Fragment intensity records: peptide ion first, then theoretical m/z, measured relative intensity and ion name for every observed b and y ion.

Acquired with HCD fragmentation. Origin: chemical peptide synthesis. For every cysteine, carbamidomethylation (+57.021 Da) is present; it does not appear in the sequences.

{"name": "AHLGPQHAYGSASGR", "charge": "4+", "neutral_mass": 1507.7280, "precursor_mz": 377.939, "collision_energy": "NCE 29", "ms2": {"160.090": [6, "y3(2+)"], "175.119": [29, "y1"], "195.608": [1, "y4(2+)"], "209.103": [62, "b2"], "232.140": [37, "y2"], "319.172": [100, "y3"], "322.187": [21, "b3"], "371.193": [36, "b7(2+)"], "379.209": [10, "b4"], "390.210": [21, "y4"], "406.712": [31, "b8(2+)"], "476.262": [36, "b5"], "488.243": [6, "b9(2+)"], "516.754": [11, "b10(2+)"], "534.263": [2, "y6"], "560.270": [3, "b11(2+)"], "604.320": [26, "b6"], "741.379": [6, "b7"], "812.416": [2, "b8"]}}

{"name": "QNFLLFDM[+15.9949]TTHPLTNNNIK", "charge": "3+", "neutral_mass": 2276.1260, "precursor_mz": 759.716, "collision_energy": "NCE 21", "ms2": {"147.113": [2, "y1"], "243.109": [13, "b2"], "260.197": [1, "y2"], "374.240": [1, "y3"], "390.177": [11, "b3"], "457.259": [2, "y8(2+)"], "488.283": [1, "y4"], "503.261": [8, "b4"], "525.788": [3, "y9(2+)"], "576.312": [1, "y10(2+)"], "602.326": [1, "y5"], "616.345": [4, "b5"], "626.836": [2, "y11(2+)"], "682.819": [1, "b11(2+)"], "700.354": [8, "y12(2+)"], "703.373": [2, "y6"], "757.867": [39, "y13(2+)"], "763.414": [1, "b6"], "816.457": [1, "y7"], "831.401": [100, "y14(2+)"], "887.943": [68, "y15(2+)"], "913.510": [7, "y8"], "944.485": [26, "y16(2+)"], "1018.019": [19, "y17(2+)"], "1025.476": [1, "b8"], "1050.569": [1, "y9"], "1075.041": [3, "y18(2+)"]}}

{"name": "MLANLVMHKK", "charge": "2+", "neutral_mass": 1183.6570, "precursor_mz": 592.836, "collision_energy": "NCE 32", "ms2": {"147.113": [31, "y1"], "245.132": [62, "b2"], "275.208": [16, "y2"], "316.169": [18, "b3"], "412.267": [27, "y3"], "430.212": [10, "b4"], "435.255": [10, "y7(2+)"], "470.773": [30, "y8(2+)"], "527.315": [20, "y9(2+)"], "543.296": [37, "b5"], "543.307": [37, "y4"], "642.364": [40, "b6"], "642.376": [40, "y5"], "755.460": [24, "y6"], "869.503": [36, "y7"], "910.464": [3, "b8"], "940.540": [100, "y8"], "1038.559": [6, "b9"], "1053.624": [18, "y9"]}}